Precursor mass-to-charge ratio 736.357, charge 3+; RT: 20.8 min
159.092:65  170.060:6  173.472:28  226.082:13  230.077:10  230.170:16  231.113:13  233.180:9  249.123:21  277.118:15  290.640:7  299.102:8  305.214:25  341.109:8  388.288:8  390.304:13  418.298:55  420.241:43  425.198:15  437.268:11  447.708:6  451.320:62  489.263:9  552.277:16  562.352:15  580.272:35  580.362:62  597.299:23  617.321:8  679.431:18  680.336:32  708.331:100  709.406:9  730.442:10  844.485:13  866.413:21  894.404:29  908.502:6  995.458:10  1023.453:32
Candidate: [iTRAQ8plex]-DC[Carbamidomethyl]QWEFENDVEK[iTRAQ8plex]
How sure: firm, 99%
Alternative assignments: nothing close
Mods: an iTRAQ 8-plex tag on the N-terminus, carbamidomethylation on C2 and an iTRAQ 8-plex tag on K12
Chemical formula: C82[13C]14H143N23[15N]2O32S
Intensity explained: 68%
Bonds covered: 9 of 11
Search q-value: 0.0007
Protein: Leucine aminopeptidase 2 (LAP2, Q10740)
Protein positions: 273-284
Measured neutral mass: 2206.049 Da
Interpreted peaks: {"y1": 451.320, "y2": 580.362, "y3": 679.431, "y5": 908.502, "b1": 420.241, "b2": 580.272, "b3": 708.331, "b4": 894.404, "b5": 1023.453, "y2-H2O": 562.352, "a2": 552.277, "a3": 680.336, "a4": 866.413, "a5": 995.458, "int ND": 230.077, "int EF-CO": 249.123, "int EF": 277.118, "immonium W": 159.092, "cleaved tag": 305.214}

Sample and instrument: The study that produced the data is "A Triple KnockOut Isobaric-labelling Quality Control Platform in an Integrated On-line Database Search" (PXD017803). The analysed material came from Saccharomyces cerevisiae. The sample was digested using trypsin. Fragmentation was carried out by HCD.